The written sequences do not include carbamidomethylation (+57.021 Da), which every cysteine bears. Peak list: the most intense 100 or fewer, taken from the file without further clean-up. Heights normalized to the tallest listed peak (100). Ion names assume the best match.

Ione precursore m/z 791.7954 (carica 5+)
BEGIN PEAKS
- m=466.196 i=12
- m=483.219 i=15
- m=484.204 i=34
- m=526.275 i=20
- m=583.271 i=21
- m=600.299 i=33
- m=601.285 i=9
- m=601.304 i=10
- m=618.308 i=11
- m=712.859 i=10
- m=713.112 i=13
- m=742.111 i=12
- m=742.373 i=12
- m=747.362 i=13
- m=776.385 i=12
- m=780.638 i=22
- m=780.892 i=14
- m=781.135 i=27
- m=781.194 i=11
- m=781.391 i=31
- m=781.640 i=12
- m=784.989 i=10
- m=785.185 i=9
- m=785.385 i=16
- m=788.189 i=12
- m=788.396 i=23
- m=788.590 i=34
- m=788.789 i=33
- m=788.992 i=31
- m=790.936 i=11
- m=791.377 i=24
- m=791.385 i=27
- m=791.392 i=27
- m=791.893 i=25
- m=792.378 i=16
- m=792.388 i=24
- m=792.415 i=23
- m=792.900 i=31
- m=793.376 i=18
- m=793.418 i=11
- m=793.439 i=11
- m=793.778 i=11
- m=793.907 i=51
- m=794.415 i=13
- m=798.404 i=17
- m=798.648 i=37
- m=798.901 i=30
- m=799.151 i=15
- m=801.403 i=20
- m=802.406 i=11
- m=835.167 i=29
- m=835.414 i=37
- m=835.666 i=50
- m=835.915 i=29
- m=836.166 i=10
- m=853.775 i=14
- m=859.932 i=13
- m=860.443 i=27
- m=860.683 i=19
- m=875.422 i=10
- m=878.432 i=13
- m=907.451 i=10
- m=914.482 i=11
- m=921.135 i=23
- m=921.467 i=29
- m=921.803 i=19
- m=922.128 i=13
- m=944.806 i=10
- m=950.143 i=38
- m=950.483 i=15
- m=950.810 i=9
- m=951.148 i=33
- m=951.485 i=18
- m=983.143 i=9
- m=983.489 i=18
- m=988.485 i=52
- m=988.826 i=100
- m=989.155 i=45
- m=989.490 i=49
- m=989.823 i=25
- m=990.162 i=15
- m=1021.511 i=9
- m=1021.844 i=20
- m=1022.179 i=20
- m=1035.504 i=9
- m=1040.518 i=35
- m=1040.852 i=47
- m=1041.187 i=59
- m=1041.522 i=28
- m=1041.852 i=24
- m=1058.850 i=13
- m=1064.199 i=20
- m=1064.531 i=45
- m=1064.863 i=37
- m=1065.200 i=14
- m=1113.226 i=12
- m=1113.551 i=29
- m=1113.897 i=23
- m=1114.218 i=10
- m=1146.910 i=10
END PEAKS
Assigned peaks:
m/z 801.403: y(7)
m/z 914.482: y(8)
m/z 526.275: y(9)(2+)
m/z 1040.518: y(18)(2+)
m/z 921.135: y(24)(3+)
m/z 950.143: y(25)(3+)
m/z 988.485: y(26)(3+)
m/z 1021.511: y(27)(3+)
m/z 1064.199: y(29)(3+)
m/z 1113.226: y(30)(3+)
m/z 618.308: b(6)
m/z 600.299: b(6)-H2O
m/z 601.285: b(6)-NH3
m/z 747.362: b(7)-H2O
m/z 875.422: b(9)-H2O
m/z 788.189: precursor-H2O(5+)
m/z 788.396: precursor-NH3(5+)
m/z 989.490: precursor(4+)
m/z 601.304: b(6)-H2O+i
m/z 788.590: precursor-NH3(5+)+i
m/z 788.789: precursor-NH3(5+)+2i
m/z 788.992: precursor-NH3(5+)+3i
m/z 802.406: y(7)+i
m/z 921.467: y(24)(3+)+i
m/z 921.803: y(24)(3+)+2i
m/z 950.483: y(25)(3+)+i
m/z 950.810: y(25)(3+)+2i
m/z 988.826: y(26)(3+)+i
m/z 989.155: y(26)(3+)+2i
m/z 1021.844: y(27)(3+)+i
m/z 1022.179: y(27)(3+)+2i
m/z 1064.531: y(29)(3+)+i
m/z 1064.863: y(29)(3+)+2i
m/z 1065.200: y(29)(3+)+3i
m/z 1113.551: y(30)(3+)+i
Peptide call: QTTSTVFAGVDSGFNHLIRPMLYGSSHHIENISNPK
Confidence: 90%
Other candidates: n/a
Chemical formula: C174H268N50O54S
Explained intensity: 40%
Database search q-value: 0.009
Precursor neutral mass: 3953.941 Da
Residues whose order the peaks leave open: Q1-V6, A8-G9, G13-I18, R19-H27, E30-K36

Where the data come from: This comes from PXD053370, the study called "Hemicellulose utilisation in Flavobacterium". Derived from Flavobacterium sp. F52. The digest was prepared with trypsin. For these measurements the instrument was Orbitrap Fusion.